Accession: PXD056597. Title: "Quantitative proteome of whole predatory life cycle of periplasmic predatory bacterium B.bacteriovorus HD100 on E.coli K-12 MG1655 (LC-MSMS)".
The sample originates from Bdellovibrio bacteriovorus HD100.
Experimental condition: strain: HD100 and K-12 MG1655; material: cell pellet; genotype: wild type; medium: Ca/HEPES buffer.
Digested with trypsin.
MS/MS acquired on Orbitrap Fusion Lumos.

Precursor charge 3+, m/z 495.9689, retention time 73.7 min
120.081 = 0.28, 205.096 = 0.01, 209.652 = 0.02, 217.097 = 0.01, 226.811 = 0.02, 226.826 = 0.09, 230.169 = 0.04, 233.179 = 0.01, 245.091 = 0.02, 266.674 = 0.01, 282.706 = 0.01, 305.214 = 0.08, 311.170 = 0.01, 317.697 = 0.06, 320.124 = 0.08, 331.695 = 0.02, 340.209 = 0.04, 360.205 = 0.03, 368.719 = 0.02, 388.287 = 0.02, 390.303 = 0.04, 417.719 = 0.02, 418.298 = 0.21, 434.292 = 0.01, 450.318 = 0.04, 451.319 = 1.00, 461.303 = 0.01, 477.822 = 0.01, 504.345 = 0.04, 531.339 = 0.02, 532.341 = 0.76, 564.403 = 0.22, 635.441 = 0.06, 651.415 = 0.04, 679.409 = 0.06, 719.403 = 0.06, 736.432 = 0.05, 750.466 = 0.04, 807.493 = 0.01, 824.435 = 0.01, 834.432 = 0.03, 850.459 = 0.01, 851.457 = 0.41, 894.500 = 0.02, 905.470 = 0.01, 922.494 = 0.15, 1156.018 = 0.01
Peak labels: 451.319 is y1, 564.403 is y2, 282.706 is y2++, 635.441 is y3, 750.466 is y4, 807.493 is y5, 418.298 is b1, 532.341 is b2, 679.409 is b3, 736.432 is b4, 851.457 is b5, 922.494 is b6, 434.292 is y1-NH3, 719.403 is b4-NH3, 834.432 is b5-NH3, 905.470 is b6-NH3, 390.303 is a1, 504.345 is a2, 651.415 is a3, 894.500 is a6, 205.096 is internal-FG, 320.124 is internal-FGD, 120.081 is imm F, 305.214 is tag ion
Ranking:
1. [+304.2071]-LNFGDAIK[+304.2071] - likely, 65%
2. [+304.2071]-INFGDAIK[+304.2071] - unlikely, 35%
Precursor neutral mass: 1484.885 Da